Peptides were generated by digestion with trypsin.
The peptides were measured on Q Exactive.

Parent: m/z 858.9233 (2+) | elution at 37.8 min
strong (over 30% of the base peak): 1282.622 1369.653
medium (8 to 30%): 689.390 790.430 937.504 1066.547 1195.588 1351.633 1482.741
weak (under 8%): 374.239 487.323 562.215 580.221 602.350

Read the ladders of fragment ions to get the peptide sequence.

A precursor at m/z 858.9233 with charge 2+ means a neutral mass of 1715.832 Da.

Reading from the C-terminal end, the y series starts at water plus a proton (19.018):
y ion 374.239: +355.221 = an unassigned stretch
y ion 487.323: +113.084 = L/I
y ion 602.350: +115.027 = D
y ion 689.390: +87.040 = S
y ion 790.430: +101.040 = T
y ion 937.504: +147.074 = F
y ion 1066.547: +129.043 = E
y ion 1195.588: +129.041 = E
y ion 1282.622: +87.034 = S
y ion 1369.653: +87.031 = S
y ion 1482.741: +113.088 = L/I
Intact peptide (MH+) less the final y ion: 234.10 = a mass that would fit A + Y, or F + S, or H + P

Sequence with mass gaps: (234.10 Da)LSSEEFTSDL(355.221 Da). Read L as L or I.

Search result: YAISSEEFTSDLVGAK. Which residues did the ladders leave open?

- YA: calculated 234.100, observed 234.10
- VGAK: calculated 355.222, observed 355.221
The whole peptide comes to 1715.825 Da, against 1715.832 measured.

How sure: 99%
Fragment assignments: 374.239 y4, 487.323 y5, 602.350 y6, 689.390 y7, 790.430 y8, 937.504 y9, 1066.547 y10, 1195.588 y11, 1282.622 y12, 1351.633 y13-H2O, 1369.653 y13, 1482.741 y14